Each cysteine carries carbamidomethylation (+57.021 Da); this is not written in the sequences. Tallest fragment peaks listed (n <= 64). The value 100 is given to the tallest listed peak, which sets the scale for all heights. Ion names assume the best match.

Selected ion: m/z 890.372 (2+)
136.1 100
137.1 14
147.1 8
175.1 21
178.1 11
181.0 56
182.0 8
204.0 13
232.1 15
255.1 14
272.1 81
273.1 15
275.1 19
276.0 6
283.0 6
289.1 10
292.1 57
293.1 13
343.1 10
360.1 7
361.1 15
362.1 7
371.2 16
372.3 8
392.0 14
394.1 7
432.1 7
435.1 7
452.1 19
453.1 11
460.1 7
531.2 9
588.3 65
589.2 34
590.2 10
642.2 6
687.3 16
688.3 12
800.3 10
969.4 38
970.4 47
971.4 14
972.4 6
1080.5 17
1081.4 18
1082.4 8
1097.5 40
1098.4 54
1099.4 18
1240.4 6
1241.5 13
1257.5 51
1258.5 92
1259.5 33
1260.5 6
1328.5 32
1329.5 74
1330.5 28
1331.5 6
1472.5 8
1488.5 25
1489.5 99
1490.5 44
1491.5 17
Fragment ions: 175.1 -> y1 | 255.1 -> y2-17 | 272.1 -> y2 | 275.1 -> b2-17 | 292.1 -> b2 | 371.2 -> y3 | 435.1 -> b3-17 | 452.1 -> b3 | 531.2 -> y4 | 588.3 -> y5 | 589.2 -> y5 13C | 687.3 -> y6 | 969.4 -> y9 | 1080.5 -> y10-17 | 1097.5 -> y10 | 1240.4 -> y11-17 | 1257.5 -> y11 | 1328.5 -> y12 | 1488.5 -> y13
ID: YQCACQD[Dehydrated]GQVGCVPR
Conf.: fairly high
Cleavages seen: 11 of 14
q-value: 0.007
Neutral mass: 1778.729 Da
Residues whose order the peaks leave open: Y1-Q2, D7-Q9

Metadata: Enzymatic digestion was performed using trypsin. Dissociation method: HCD. The fragment scans are low resolution (about ±0.5 m/z).